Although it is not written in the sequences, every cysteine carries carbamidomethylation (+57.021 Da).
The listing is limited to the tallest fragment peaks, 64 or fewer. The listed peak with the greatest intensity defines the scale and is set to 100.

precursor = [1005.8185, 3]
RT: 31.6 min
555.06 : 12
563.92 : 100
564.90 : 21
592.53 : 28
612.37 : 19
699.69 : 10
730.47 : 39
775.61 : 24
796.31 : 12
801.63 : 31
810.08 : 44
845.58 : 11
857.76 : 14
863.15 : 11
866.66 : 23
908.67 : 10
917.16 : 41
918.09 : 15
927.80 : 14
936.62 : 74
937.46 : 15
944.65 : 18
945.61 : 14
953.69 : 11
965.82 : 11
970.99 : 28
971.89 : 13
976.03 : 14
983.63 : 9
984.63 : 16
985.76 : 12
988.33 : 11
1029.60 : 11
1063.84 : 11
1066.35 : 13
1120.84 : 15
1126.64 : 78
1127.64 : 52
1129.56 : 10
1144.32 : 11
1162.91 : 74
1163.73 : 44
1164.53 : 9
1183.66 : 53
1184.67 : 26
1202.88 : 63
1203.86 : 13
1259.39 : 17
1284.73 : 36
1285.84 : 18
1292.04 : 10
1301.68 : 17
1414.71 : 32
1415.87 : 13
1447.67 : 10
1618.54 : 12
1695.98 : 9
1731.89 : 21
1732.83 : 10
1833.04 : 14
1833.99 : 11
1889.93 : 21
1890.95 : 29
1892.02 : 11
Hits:
  IEQQINCDQGDIGFITGPPSDPSLTGQK | 0.90
Modifications: only the fixed ones
Calculated mass: 3014.4291 Da
Share of listed intensity explained: 64%
Backbone bonds with an ion: 13 of 27
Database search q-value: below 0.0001
Observed mass: 3014.434 Da
Order not fixed by the main ion series: I1-Q4, N6-Q9, G10-D11, G13-F14, P19-S20, P22-L24, T25-K28
Labelled peaks:
- 563.92: y(11)^2
- 592.53: y(12)^2
- 612.37: b(5)
- 699.69: y(14)^2
- 730.47: y(7)
- 801.63: y(16)^2
- 810.08: b(14)^2
- 845.58: y(8)
- 866.66: b(15)^2
- 917.16: b(16)^2
- 936.62: b(17)-18^2
- 1029.60: y(10)
- 1126.64: y(11)
- 1127.64: y(11) isotope
- 1129.56: b(9)
- 1183.66: y(12)
- 1184.67: y(12) isotope
- 1202.88: y(23)^2
- 1259.39: y(24)^2
- 1284.73: y(13)
- 1285.84: y(13) isotope
- 1292.04: b(24)^2
- 1301.68: b(11)
- 1414.71: b(12)
- 1415.87: b(12) isotope
- 1731.89: b(15)
- 1732.83: b(15) isotope
- 1833.04: b(16)
- 1833.99: b(16) isotope
- 1889.93: b(17)
- 1890.95: b(17) isotope

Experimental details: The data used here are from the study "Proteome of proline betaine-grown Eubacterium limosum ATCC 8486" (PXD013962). The sample under study is from Eubacterium limosum. Sample details: strain: ATCC 8486; material: cells; medium: defined medium with 50 mM proline betaine; treatment: growth substrate proline betaine. Protease for the digest: trypsin. Acquisition was done on Orbitrap Fusion. Fragment tolerance: 0.5 m/z.